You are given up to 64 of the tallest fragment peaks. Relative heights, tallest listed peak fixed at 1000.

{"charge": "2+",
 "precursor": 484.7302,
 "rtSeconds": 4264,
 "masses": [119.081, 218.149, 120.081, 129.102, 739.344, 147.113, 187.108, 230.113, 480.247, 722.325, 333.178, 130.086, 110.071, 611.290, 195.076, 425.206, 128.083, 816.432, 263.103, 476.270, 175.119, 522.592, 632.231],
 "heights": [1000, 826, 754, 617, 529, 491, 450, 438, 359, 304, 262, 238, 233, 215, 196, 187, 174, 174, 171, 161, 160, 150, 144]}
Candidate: TQQMFDAK
ID confidence: very high
Lower-ranked matches: none
PTMs: none | Molecular formula: C41H65N11O14S | Theoretical neutral mass: 967.4433 Da | Mass error: +2.6 ppm | Matched intensity: 65% | Bond coverage: 6 of 7 | Cleavage: one end was not made by the enzyme | Residues whose order the peaks leave open: T1-Q2
Fragment ions:
120.08 → imm. F
129.10 → y1-H2O
130.09 → y1-NH3
147.11 → y1
218.15 → y2
230.11 → b2
263.10 → int(FD)
333.18 → y3
425.21 → y7-H2O++
480.25 → y4
611.29 → y5
722.33 → y6-NH3
739.34 → y6

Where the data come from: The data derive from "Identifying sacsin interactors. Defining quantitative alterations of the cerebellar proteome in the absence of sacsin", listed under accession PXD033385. Organisms in this study: Homo sapiens and Mus musculus. Recorded for this sample: strain: C57BL/6; material: cerebellum; genotype: Sacs knockout; extract: whole tissue lysate (8 M urea); method: Orbitrap Exploris 480. Protein cleavage by trypsin. Fragment ions were generated by HCD.